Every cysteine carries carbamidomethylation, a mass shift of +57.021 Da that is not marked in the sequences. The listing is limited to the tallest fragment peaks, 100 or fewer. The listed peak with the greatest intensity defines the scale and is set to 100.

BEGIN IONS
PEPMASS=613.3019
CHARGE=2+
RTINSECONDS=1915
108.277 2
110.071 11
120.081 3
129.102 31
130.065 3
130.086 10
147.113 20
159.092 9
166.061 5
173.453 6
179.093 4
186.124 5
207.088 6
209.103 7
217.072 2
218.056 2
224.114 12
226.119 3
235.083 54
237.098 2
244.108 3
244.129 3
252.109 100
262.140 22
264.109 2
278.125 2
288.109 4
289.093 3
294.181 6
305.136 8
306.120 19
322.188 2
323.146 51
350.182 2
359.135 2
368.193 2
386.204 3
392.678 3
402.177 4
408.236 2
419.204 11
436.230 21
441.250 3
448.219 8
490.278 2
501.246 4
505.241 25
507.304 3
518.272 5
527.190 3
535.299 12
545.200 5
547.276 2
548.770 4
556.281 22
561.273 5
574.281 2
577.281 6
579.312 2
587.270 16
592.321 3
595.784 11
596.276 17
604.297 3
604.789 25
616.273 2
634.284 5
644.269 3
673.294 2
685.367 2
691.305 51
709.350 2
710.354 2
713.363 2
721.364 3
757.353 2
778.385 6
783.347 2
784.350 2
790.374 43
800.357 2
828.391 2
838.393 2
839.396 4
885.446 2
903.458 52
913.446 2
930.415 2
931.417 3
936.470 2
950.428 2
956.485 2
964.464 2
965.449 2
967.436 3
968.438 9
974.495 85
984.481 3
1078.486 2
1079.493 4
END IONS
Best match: NHALVGEGWDK [99%]
Cleavages seen: 10 of 10
Source protein: 3-amino-5-hydroxybenzoic acid synthase family protein (SMUL_1930, A0AA86E021)
Residues: 210-220
Neutral mass: 1224.589 Da
Assigned peaks: 110.071: imm H, 129.102: y1-H2O+, 130.086: y1-NH3+, 147.113: y1+, 159.092: imm W, 209.103: int. HA, 224.114: a2+, 235.083: b2-NH3+, 244.108: int. GW, 244.129: y2-H2O+, 252.109: b2+, 262.140: y2+, 305.136: b3-H2O+, 306.120: b3-NH3+, 322.188: int. HAL, 323.146: b3+, 359.135: int. GWD, 408.236: a4+, 419.204: b4-NH3+, 436.230: b4+, 448.219: y3+, 505.241: y4+, 507.304: a5+, 518.272: b5-NH3+, 535.299: b5+, 547.276: y10-H2O++, 556.281: y10++, 592.321: b6+, 604.297: parent-H2O++, 604.789: parent-NH3++, 616.273: y5-H2O+, 634.284: y5+, 673.294: y6-H2O+, 691.305: y6+, 721.364: b7+, 778.385: b8+, 790.374: y7+, 885.446: y8-H2O+, 903.458: y8+, 936.470: a9+, 956.485: y9-H2O+, 964.464: b9+, 974.495: y9+, 1079.493: b10+
Probably mixed in: AGKEEMHFFK (2+, m/z 612.30): 294.181: y2+, 386.204: b4+, 441.250: y3+, 709.350: y5+, 783.347: b7+, 838.393: y6+, 930.415: b8+, 967.436: y7+

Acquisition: The study covers Sulfurospirillum multivorans and Sulfurospirillum cavolei NBRC 109482. Proteomics of Sulfurospirillum multivorans and Sulfurospirillum cavolei to study fermentative hydrogen production. Cells were grown on pyruvate alone (fermentation) or pyruvate with fumarate as electron acceptor (respiration), and their proteomes were compared to identify the hydrogenase and enzymes involved in fermentation. Experimental condition: material: cells; extract: crude extract, short SDS gel cleanup. The protease used was trypsin. The measurements used Orbitrap Fusion as the mass spectrometer and HCD for fragmentation.